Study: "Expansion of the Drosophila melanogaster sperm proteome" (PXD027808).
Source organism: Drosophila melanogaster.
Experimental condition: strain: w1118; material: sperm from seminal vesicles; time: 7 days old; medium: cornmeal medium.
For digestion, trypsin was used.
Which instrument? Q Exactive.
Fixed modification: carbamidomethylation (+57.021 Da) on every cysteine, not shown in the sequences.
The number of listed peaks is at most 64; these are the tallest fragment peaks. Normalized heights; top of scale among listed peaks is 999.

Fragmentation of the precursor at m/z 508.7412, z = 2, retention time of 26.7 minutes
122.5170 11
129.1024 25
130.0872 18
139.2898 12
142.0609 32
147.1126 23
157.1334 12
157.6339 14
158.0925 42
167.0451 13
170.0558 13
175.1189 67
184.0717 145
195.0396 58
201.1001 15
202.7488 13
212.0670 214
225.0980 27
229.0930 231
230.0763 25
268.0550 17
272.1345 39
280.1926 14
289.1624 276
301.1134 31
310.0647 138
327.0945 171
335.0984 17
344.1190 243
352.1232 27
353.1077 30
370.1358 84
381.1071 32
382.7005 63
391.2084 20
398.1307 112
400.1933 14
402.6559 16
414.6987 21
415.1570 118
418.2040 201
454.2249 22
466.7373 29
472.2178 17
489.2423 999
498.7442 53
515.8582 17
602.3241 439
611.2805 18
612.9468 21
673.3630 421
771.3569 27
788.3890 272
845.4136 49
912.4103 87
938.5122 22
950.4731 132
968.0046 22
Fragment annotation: 175.1189 [y1] | 289.1624 [y3] | 418.2040 [y4] | 489.2423 [y5] | 602.3241 [y6] | 673.3630 [y7] | 788.3890 [y8] | 229.0930 [b2] | 344.1190 [b3] | 415.1570 [b4] | 158.0925 [y1-NH3] | 272.1345 [y3-NH3] | 400.1933 [y4-H2O] | 472.2178 [y5-NH3] | 771.3569 [y8-NH3] | 212.0670 [b2-NH3] | 327.0945 [b3-NH3] | 398.1307 [b4-NH3] | 201.1001 [a2] | 230.0763 [internal ND] | 301.1134 [internal NDA]
Assignment: NNDAIAEGGR
ID confidence: confident, 99%
Modifications: none
Theoretical neutral mass: 1015.4683 Da
Precursor mass error: -0.4 ppm
Bonds covered: 7 of 9
Precursor neutral mass: 1015.468 Da